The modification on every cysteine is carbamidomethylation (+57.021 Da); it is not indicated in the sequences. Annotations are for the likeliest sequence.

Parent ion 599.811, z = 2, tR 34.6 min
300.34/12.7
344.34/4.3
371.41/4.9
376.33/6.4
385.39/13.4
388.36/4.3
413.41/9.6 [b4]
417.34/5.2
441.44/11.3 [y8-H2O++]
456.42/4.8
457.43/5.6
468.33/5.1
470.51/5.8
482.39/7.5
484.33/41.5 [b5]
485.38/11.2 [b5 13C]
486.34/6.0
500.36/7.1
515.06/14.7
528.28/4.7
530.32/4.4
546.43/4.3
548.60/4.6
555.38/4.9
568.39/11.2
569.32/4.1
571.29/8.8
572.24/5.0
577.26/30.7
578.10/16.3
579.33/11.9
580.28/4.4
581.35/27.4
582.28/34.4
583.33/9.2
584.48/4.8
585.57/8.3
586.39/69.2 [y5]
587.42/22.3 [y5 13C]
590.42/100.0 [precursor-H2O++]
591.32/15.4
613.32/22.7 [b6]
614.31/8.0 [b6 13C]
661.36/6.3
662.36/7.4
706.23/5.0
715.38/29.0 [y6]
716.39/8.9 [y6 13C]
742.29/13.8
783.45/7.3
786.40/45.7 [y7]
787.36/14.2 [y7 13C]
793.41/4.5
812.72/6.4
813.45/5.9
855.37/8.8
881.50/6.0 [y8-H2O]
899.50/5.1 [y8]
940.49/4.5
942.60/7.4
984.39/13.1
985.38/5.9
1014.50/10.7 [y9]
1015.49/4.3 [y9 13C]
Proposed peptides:
1. LADIAEPPNMK (confidence 99%)
Elemental formula: C52H87N13O17S | Theoretical neutral mass: 1197.6064 Da | Explained intensity: 50% | Backbone bonds with an ion: 5 of 10 | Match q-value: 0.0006 | From protein: Golgi apparatus protein 1 (CHLRE_12g512000v5, A0A2K3D2H8) | Protein's organism: Chlamydomonas reinhardtii | Observed mass: 1197.607 Da

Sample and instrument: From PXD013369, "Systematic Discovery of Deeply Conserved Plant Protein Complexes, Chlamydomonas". Sample: Chlamydomonas reinhardtii. Experimental condition: run type: fraction series; material: whole cells; fraction: 50. The digest was prepared with trypsin. Ions fragmented via CID. Low-resolution MS/MS; allow 0.5 m/z on fragment masses.